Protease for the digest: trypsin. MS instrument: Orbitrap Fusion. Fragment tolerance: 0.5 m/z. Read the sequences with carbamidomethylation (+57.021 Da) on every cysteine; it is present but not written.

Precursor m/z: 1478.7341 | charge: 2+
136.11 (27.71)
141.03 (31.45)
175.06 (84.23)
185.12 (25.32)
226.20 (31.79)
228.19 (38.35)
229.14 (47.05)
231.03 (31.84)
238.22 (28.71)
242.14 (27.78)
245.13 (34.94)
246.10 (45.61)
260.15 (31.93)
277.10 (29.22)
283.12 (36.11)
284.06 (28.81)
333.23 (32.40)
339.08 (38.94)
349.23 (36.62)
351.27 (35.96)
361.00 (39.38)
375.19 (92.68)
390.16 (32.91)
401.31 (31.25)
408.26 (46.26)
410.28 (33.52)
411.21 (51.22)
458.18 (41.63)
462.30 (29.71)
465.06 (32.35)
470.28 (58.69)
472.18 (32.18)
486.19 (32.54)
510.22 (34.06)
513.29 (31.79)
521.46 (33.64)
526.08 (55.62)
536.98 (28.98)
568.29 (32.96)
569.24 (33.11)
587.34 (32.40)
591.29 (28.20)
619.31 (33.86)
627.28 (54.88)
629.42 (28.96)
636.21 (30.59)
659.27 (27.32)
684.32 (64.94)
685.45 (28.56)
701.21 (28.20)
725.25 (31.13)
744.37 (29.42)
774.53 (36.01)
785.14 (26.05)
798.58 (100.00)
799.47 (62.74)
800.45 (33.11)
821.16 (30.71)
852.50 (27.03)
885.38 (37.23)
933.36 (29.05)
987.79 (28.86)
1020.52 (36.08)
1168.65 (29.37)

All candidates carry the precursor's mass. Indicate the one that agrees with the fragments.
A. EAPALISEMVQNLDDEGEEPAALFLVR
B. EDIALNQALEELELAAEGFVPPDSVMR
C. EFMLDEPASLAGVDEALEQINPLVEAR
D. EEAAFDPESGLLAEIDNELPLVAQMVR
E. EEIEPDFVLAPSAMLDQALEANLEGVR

C = EFMLDEPASLAGVDEALEQINPLVEAR.

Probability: 99%
Interpreted peaks: y1+ at 175.06, y2-H2O+ at 228.19, y2+ at 246.10, b2+ at 277.10, y3+ at 375.19, b3-H2O+ at 390.16, b3+ at 408.26, y5+ at 587.34, b5+ at 636.21, y6+ at 684.32, y6+ 13C at 685.45, y7+ at 798.58, y7+ 13C at 799.47, b8+ at 933.36, b9+ at 1020.52, y10+ at 1168.65